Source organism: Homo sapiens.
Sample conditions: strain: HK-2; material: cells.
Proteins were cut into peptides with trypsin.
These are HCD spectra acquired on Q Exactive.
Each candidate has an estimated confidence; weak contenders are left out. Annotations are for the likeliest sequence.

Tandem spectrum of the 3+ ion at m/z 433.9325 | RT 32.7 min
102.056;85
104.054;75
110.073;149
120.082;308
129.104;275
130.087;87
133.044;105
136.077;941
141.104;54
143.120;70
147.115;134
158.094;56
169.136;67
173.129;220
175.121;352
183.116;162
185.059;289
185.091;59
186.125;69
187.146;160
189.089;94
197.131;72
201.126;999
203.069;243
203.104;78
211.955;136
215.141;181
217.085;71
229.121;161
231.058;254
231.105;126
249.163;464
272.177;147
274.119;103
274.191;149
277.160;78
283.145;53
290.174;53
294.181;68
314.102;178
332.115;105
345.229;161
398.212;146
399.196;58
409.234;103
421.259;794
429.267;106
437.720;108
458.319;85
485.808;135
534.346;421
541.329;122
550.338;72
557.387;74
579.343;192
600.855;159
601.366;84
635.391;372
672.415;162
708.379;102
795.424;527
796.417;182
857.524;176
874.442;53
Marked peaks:
175.121	y1
345.229	y3
458.319	y4
557.387	y5
672.415	y6
857.524	y8
429.267	y8++
485.808	y9++
550.338	y10++
600.855	y11++
201.126	b2
158.094	y1-NH3
541.329	y10-H2O++
183.116	b2-H2O
173.129	a2
102.056	imm E
Suggested sequence: VTEIGKDVIGLR
Probability: 99%
Elemental formula: C57H102N16O18
Theoretical neutral mass: 1298.7558 Da
Error: +15.3 ppm
Explained intensity: 26%
Source protein: Coatomer subunit alpha (COPA, P53621)
Location: 1206-1217
Precursor neutral mass: 1298.776 Da
Termini: one end was not made by the enzyme
Residues whose order the peaks leave open: G5-K6, G10-L11